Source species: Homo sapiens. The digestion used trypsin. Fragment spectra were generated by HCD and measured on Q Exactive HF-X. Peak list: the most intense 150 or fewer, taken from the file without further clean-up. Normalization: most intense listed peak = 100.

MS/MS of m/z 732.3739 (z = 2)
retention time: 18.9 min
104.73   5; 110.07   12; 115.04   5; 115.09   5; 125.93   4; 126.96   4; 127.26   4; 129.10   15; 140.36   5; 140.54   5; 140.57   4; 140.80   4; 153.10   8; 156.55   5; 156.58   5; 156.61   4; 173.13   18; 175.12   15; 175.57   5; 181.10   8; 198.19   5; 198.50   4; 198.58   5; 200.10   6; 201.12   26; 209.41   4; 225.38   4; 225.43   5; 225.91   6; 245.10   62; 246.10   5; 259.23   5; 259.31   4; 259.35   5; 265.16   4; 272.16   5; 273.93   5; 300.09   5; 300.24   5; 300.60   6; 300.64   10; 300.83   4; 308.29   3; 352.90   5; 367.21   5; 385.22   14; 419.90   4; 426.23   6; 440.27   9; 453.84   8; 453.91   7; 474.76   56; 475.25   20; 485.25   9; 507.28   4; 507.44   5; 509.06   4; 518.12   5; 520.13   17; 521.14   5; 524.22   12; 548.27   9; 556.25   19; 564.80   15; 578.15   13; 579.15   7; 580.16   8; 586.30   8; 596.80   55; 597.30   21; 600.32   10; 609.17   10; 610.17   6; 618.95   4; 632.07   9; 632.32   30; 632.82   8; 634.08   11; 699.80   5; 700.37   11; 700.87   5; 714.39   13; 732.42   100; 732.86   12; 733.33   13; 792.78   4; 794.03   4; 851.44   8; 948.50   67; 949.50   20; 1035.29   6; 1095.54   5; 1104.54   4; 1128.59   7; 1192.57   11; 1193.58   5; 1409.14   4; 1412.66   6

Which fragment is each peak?
175.12: y1 +R
440.27: y3 +HK
851.44: y7
426.23: y7^2+
948.50: y8 +P
474.76: y8^2+
1095.54: y9 +M[Oxidation]
548.27: y9^2+
1192.57: y10 +P
596.80: y10^2+
632.32: y11^2+ +A
201.12: b2 +TV
272.16: b3 +A
1128.59: y10-CH4SO
564.80: y10-CH4SO^2+
600.32: y11-CH4SO^2+
173.13: a2
700.37: prec-CH4SO^2+
110.07: immonium H
475.25: y8^2+ iso1
597.30: y10^2+ iso1
632.82: y11^2+ iso1
949.50: y8 iso1
1193.58: y10 iso1

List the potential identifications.
1) TVAPM[Oxidation]PPAQDHKR (99%)

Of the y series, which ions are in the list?
y1, y3, y7, y8, y9, y10 and y11.

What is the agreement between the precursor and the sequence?
The theoretical value, m/z 732.3748, yields a relative error of -1.3 ppm.